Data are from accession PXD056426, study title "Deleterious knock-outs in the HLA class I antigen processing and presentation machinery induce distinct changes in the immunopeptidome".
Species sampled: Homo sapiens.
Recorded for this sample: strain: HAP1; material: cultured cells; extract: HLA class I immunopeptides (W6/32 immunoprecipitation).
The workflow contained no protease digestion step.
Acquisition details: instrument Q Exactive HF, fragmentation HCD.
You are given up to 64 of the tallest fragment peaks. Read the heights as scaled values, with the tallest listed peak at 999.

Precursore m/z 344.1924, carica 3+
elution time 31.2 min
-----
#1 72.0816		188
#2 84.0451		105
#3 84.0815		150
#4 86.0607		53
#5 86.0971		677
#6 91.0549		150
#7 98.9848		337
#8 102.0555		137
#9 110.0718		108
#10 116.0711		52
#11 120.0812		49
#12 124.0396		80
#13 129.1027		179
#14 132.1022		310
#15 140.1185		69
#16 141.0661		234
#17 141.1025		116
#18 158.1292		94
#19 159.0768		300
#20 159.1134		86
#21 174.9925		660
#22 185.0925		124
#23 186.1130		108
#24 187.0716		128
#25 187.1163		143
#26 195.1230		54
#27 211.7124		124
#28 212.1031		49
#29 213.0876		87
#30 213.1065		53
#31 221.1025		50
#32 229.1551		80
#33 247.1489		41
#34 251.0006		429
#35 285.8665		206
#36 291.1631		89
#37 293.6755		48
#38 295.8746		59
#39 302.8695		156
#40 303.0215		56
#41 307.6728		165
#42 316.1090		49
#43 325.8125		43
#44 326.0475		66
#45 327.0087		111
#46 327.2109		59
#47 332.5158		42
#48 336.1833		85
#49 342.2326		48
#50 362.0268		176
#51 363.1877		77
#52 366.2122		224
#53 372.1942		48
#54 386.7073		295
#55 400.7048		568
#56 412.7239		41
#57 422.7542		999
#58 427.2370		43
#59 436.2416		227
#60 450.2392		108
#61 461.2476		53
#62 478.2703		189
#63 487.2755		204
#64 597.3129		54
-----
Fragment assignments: imm. V 72.0816; imm. E-H2O 84.0451; imm. L/I 86.0971; imm. E 102.0555; y1 132.1022; a2 159.0768; b2 187.0716; b6^2 336.1833; b7^2 400.7048; y7^2 422.7542; b8^2 450.2392; y8-H2O^2 478.2703; y8^2 487.2755
Candidate: GEARTREVL [0.98]
Formula: C42H75N15O15 | Calculated mass: 1029.5567 Da | Species: Homo sapiens | Precursor neutral mass: 1029.555 Da